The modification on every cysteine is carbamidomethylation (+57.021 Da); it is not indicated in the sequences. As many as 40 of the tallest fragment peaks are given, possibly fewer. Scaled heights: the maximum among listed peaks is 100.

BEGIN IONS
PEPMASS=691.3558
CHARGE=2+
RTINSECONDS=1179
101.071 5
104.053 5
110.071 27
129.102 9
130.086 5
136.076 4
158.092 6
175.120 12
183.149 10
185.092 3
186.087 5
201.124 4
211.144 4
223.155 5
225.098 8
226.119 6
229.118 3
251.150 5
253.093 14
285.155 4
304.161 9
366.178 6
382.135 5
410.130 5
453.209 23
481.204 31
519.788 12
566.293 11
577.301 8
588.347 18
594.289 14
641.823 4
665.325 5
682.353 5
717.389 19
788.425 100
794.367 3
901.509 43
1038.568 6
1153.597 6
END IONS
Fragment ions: y1 +R at 175.120, y6 at 588.347, y7 +E at 717.389, y8 +A at 788.425, y9 +I at 901.509, y10 +H at 1038.568, y10^2 at 519.788, y11 +D at 1153.597, y11^2 at 577.301, y12^2 +E at 641.823, b2 +VE at 229.118, b4 +DH at 481.204, b5 +I at 594.289, b6 +A at 665.325, b7 +E at 794.367, y1-NH3 at 158.092, a2 at 201.124, a4 at 453.209, a5 at 566.293, precursor-H2O^2 at 682.353, int(HI-CO) at 223.155, int(DH-CO) at 225.098, int(HI) at 251.150, int(DH) at 253.093, int(DHI) at 366.178, int(EDH) at 382.135, imm H at 110.071
Top hit: VEDHIAEGSVAVR (0.99)
Modified residues: none | Theoretical neutral mass: 1380.6997 Da | Precursor error: -1.9 ppm | Share of listed intensity explained: 84% | Measured neutral mass: 1380.697 Da | Peptide ends: one end was not made by the enzyme

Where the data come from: Proteolytic enzyme: trypsin. Instrument used: Orbitrap Exploris 480.